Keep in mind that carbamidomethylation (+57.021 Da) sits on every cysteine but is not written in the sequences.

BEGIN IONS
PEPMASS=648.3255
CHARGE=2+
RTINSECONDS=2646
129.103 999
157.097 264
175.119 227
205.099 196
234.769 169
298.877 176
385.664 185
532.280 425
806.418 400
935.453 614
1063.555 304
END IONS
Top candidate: TMKEFEQNIR
Probability correct: 90%
Chemical formula: C55H90N16O18S | Error: +1.9 ppm | Intensity explained: 55% | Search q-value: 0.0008 | Protein: GTPase Der (engA, A0ABN3ZB85) | Location: 305-314 | Order taken from the database: T1-M2, F5-I9
Explained peaks: y1+ at 175.119, a2+ at 205.099, y8++ at 532.280, y6+ at 806.418, y7+ at 935.453, y8+ at 1063.555

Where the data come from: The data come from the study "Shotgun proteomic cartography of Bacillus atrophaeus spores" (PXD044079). This sample is of Bacillus atrophaeus ATCC 9372 origin. Experimental condition: strain: ATCC 9372; material: spores; extract: SDS-PAGE single band, trypsin digest. Enzyme used for proteolysis: trypsin. Instrument for these spectra: Q Exactive HF.